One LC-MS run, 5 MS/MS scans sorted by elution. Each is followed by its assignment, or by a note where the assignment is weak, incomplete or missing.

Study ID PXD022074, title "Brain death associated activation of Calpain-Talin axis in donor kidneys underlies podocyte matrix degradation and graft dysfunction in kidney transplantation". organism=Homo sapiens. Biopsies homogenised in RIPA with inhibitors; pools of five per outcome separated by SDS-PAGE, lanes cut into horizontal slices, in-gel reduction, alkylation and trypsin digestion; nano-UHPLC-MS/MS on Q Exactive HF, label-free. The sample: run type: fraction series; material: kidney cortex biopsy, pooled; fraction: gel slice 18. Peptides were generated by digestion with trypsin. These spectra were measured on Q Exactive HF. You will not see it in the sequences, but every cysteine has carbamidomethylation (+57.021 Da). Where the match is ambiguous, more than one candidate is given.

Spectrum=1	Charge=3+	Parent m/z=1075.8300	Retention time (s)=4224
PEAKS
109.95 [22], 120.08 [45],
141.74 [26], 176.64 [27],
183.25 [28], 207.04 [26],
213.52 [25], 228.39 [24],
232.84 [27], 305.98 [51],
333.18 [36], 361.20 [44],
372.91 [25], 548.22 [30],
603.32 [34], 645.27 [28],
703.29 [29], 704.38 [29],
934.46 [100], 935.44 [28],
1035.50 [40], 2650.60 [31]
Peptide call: DGKTQDYVVGFTDLGNTDDFTTETLEWR selected as M+2
Estimated confidence: possible, 50%
Other possibilities: DGKTQDYVVGFTDLGN(+0.98)TDDFTTETLEWR selected as M+1 (unlikely, 10%); other (possible, 40%)
Neutral mass: 3224.468 Da (M+2 peak)
Annotated peaks (top candidate): 934.46 -> y7, 120.08 -> imm(F), 361.20 -> y2, 1035.50 -> y8, 603.32 -> y4, 704.38 -> y5, 645.27 -> b6

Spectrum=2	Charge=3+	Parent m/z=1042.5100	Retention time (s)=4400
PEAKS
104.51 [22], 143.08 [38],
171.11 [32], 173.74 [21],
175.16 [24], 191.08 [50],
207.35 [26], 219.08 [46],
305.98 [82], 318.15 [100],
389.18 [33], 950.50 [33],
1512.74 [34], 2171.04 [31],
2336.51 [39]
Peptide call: SMVAVMDSDTTGKLGFEEFKYLWNNIK selected as M+2
Estimated confidence: possible, 55%
Other possibilities: other (possible, 45%)
Neutral mass: 3124.508 Da (M+2 peak)
Annotated peaks: 318.15 -> b3, 191.08 -> a2, 219.08 -> b2, 389.18 -> b4, 950.50 -> y7, 171.11 -> internal-VA

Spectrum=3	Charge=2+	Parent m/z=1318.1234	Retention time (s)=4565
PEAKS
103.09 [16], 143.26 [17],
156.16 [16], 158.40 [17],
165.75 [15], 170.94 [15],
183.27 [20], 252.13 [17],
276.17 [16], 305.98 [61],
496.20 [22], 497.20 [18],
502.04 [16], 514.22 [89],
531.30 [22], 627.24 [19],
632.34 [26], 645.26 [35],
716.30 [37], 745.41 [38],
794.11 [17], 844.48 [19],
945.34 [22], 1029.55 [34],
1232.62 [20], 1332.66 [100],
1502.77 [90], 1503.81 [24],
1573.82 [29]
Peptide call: (+42.01)-LNEDMACSVAGITSDANVLTNELR
Estimated confidence: possible, 40%
Other possibilities: other (possible, 60%)
Neutral mass: 2634.232 Da
Annotated peaks: 1332.66 -> y12, 1502.77 -> y14, 514.22 -> b4, 745.41 -> y6, 716.30 -> b6, 645.26 -> b5, 1029.55 -> y9, 1573.82 -> y15, 632.34 -> y5, 945.34 -> b8-H2O, 496.20 -> b4-H2O, 531.30 -> y4, 844.48 -> y7, 627.24 -> b5-H2O, 497.20 -> b4-NH3, 252.13 -> b2-H2O

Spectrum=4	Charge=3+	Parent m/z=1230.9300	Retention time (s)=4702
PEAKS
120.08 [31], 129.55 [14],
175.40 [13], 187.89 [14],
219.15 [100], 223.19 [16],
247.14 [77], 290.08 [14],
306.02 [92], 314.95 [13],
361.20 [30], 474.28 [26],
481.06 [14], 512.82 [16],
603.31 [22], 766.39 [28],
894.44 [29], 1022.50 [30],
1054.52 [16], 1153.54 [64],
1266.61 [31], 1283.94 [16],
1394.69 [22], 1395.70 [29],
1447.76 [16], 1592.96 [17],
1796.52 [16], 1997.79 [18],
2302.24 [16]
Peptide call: FVLDCKDKEPDVLFVGDSMVQLMQQYEIWR selected as M+2
Estimated confidence: probable, 90%
Share of listed intensity explained: 62%
Backbone bonds with an ion: 10 of 29
Neutral mass: 3689.768 Da (M+2 peak)
Stretches of unproven order: F1-V2, L3-V20, W29-R30
Annotated peaks: 219.15 -> a2, 247.14 -> b2, 1153.54 -> y8, 120.08 -> imm(F), 1266.61 -> y9, 361.20 -> y2, 1022.50 -> y7, 894.44 -> y6, 1395.70 -> y10 13C, 766.39 -> y5, 474.28 -> y3, 603.31 -> y4, 1394.69 -> y10

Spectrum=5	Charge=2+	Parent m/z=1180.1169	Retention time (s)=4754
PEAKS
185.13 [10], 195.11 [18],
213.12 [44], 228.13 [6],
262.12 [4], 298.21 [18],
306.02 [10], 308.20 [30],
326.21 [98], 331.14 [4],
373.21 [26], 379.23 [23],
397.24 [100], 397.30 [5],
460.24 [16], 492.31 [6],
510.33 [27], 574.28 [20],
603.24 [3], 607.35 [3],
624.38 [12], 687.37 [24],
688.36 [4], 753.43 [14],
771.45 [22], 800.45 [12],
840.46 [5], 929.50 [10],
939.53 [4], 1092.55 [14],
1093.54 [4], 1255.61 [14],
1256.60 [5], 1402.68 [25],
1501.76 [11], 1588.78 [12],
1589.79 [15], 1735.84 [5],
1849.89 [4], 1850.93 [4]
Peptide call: (+42.01)-LGLALNFSVFYYEILNSPEK
Estimated confidence: likely, 80%
Other possibilities: other (unlikely, 20%)
Neutral mass: 2358.219 Da
Annotated peaks: 397.24 -> b4, 326.21 -> b3, 213.12 -> b2, 308.20 -> b3-H2O, 510.33 -> b5, 373.21 -> y3, 1402.68 -> y11, 687.37 -> y6, 379.23 -> b4-H2O, 771.45 -> b7, 574.28 -> y5, 195.11 -> b2-H2O, 298.21 -> a3, 460.24 -> y4, 1589.79 -> y13 13C, 1092.55 -> y9, 753.43 -> b7-H2O, 1255.61 -> y10, 624.38 -> b6, 800.45 -> y7, 1588.78 -> y13, 1501.76 -> y12, 929.50 -> y8, 185.13 -> a2, 228.13 -> internal-LN, 492.31 -> b5-H2O, 1735.84 -> y14, 840.46 -> b8-H2O, 1849.89 -> y15, 939.53 -> b9-H2O, 262.12 -> internal-NF, 607.35 -> b6-NH3, 603.24 -> internal-FYYE